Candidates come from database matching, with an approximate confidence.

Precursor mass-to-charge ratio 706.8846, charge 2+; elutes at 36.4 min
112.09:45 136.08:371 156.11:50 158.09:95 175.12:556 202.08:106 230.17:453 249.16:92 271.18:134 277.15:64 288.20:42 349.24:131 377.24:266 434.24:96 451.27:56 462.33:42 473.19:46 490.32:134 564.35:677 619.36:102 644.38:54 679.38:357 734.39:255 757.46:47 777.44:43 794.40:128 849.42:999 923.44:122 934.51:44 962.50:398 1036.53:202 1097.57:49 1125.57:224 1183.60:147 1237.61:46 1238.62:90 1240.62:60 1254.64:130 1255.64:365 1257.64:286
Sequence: (tmt)-FIEDDIYLR 99%
Mods: a TMT 6/10/11-plex tag on the N-terminus
Molecular formula: C63[13C]4H102N13[15N]O19
Theoretical neutral mass: 1411.7550 Da
Error: -0.3 ppm
Labelled peaks:
b5	849.42
y4	564.35
y1	175.12
intact tag	230.17
b6	962.50
imm. Y	136.08
y5	679.38
b1	377.24
b4	734.39
b7	1125.57
y8	1036.53
b2	490.32
y2-NH3	271.18
a1	349.24
y6	794.40
y7	923.44
b3	619.36
y3-NH3	434.24
y1-NH3	158.09
int IY-CO	249.16
int IY	277.15
y3	451.27
a7	1097.57
int IEDD	473.19
imm. R-NH3	112.09
a6	934.51
a2	462.33
y2	288.20

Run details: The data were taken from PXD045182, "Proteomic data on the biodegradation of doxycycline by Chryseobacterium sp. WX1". The biological material was derived from Chryseobacterium sp. P567. Experimental condition: strain: WX1; material: cells; time: 24 h; medium: doxycycline degradation medium. Protease used: trypsin. Tandem mass spectra were obtained on Orbitrap Exploris 480 by means of HCD fragmentation.